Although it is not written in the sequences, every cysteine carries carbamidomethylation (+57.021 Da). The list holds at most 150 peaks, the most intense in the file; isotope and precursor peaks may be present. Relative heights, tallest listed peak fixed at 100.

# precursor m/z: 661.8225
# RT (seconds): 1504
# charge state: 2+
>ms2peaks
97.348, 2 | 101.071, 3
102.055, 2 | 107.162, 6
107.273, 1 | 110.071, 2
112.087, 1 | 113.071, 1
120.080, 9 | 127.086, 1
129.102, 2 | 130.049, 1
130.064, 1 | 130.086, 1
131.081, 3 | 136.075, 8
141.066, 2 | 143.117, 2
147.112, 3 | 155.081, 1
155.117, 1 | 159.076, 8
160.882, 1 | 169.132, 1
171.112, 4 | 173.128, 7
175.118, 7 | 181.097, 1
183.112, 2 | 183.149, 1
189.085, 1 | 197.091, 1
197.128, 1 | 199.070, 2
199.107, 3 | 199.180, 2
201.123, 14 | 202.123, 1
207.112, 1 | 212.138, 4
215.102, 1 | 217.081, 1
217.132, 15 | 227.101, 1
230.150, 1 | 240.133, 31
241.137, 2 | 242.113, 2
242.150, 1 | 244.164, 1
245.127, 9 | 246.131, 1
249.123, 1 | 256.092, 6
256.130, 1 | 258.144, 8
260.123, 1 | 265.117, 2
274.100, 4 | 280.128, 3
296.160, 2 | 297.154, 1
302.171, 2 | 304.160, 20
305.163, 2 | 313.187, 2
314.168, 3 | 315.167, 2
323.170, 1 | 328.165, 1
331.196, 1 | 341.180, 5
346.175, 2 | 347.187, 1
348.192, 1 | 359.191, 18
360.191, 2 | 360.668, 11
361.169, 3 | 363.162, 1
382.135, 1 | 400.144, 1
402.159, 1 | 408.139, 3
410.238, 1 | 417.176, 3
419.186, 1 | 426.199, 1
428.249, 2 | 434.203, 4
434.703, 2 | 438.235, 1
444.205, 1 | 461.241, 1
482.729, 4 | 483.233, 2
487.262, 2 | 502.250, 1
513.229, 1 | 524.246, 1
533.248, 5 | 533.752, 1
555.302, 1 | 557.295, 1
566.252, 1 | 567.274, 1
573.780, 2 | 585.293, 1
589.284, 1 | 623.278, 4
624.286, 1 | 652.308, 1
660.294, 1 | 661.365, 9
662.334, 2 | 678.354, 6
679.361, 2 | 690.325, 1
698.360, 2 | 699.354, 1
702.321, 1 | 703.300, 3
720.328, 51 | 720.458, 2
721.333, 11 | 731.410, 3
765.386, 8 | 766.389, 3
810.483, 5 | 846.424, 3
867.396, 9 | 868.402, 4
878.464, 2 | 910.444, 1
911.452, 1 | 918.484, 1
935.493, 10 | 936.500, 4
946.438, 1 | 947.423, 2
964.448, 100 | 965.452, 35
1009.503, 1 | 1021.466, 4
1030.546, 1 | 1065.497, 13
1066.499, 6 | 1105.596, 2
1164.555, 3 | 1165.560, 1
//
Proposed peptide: GTVTPFPGFDER (very strong, 99%)
Monoisotopic mass: 1321.6303 Da; Error: +0.1 ppm; Backbone bonds with an ion: 10 of 11; Stretches of unproven order: G1-T2
Fragment matches: 175.12 is y1; 304.16 is y2; 419.19 is y3; 566.25 is y4; 623.28 is y5; 720.33 is y6; 360.67 is y6²⁺; 867.40 is y7; 434.20 is y7²⁺; 964.45 is y8; 482.73 is y8²⁺; 1065.50 is y9; 533.25 is y9²⁺; 1164.56 is y10; 159.08 is b2; 258.14 is b3; 359.19 is b4; 402.16 is y3-NH3; 702.32 is y6-H2O; 703.30 is y6-NH3; 946.44 is y8-H2O; 947.42 is y8-NH3; 524.25 is y9-H2O²⁺; 573.78 is y10-H2O²⁺; 141.07 is b2-H2O; 240.13 is b3-H2O; 341.18 is b4-H2O; 438.24 is b5-H2O; 131.08 is a2; 230.15 is a3; 331.20 is a4; 127.09 is internal PG-CO; 155.08 is internal PG; 171.11 is internal TP-CO; 173.13 is internal TV-CO; 181.10 is internal TP-H2O; 183.11 is internal TV-H2O; 199.11 is internal TP; 201.12 is internal TV; 217.13 is internal PF-CO; 245.13 is internal PF; 302.17 is internal TVT; 328.17 is internal TPF-H2O; 346.18 is internal TPF; 417.18 is internal PGFD; 102.06 is E immonium; 112.09 is R-NH3 immonium; 120.08 is F immonium; 241.14 is b3-H2O 13C; 246.13 is internal PF 13C; 305.16 is y2 13C; 360.19 is b4 13C; 361.17 is y6²⁺ 13C; 434.70 is y7²⁺ 13C; 483.23 is y8²⁺ 13C; 533.75 is y9²⁺ 13C; 624.29 is y5 13C; 721.33 is y6 13C; 868.40 is y7 13C; 965.45 is y8 13C; 1066.50 is y9 13C; 1165.56 is y10 13C

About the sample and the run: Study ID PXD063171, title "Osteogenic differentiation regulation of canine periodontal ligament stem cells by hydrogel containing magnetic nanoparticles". Biological source: Canis lupus lupus. The study tests whether an injectable silk fibroin hydrogel containing magnetic nanohydroxyapatite and/or osteogenic growth peptide promotes osteogenic differentiation of canine periodontal ligament stem cells. Proteomics of cells cultured with the different hydrogel formulations was used to identify the signalling pathways involved. Conditions of this sample: material: periodontal ligament stem cells. Protease used: trypsin. The spectra were recorded on Q Exactive.